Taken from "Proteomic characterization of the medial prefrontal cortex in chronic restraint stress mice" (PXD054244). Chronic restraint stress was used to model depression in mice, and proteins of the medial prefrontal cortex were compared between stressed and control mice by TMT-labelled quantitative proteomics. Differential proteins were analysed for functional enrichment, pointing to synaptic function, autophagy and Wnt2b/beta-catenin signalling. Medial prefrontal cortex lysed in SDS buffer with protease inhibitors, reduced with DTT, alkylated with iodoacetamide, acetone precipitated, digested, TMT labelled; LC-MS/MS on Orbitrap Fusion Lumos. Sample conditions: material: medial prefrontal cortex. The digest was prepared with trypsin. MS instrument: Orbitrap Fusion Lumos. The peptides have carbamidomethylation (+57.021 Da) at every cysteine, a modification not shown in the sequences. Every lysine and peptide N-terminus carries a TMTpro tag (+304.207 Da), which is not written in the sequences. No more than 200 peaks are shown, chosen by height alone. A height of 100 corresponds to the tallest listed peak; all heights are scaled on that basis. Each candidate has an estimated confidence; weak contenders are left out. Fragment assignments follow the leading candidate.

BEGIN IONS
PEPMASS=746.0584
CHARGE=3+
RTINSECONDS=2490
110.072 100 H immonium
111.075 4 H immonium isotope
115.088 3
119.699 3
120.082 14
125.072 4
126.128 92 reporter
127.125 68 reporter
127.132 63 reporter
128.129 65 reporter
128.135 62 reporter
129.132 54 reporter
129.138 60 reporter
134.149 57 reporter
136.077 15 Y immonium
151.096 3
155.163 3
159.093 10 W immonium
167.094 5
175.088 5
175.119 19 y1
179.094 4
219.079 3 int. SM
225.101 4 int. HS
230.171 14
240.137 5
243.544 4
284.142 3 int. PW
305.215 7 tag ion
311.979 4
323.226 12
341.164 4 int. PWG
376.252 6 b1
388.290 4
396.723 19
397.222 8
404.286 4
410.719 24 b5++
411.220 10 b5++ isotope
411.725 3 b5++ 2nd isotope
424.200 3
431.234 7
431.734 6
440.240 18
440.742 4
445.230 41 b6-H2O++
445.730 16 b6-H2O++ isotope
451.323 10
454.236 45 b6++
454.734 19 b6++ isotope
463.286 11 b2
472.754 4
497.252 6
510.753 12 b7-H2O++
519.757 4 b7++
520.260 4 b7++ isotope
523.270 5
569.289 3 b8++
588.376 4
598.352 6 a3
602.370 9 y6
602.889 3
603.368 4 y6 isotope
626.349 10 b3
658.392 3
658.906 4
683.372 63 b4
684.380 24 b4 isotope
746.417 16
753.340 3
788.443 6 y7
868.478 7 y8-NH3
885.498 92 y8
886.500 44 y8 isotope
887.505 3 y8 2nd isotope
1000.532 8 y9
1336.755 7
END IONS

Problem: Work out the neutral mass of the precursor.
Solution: The neutral mass is 2235.153 Da, from (m/z − 1.00728) × 3.

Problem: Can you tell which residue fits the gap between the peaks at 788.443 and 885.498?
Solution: The gap is 97.055, which matches proline (P), residue mass 97.053.

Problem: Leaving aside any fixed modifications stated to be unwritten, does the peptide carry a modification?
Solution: Negative.

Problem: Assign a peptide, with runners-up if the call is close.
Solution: ASYGHSMVVDPWGTVVAR
Confidence: very high

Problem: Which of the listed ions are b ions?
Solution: b1, b2, b3, b4, b5, b6, b7 and b8.

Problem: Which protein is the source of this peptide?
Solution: Deaminated glutathione amidase (Nit1, Q8VDK1), residues 263 to 280.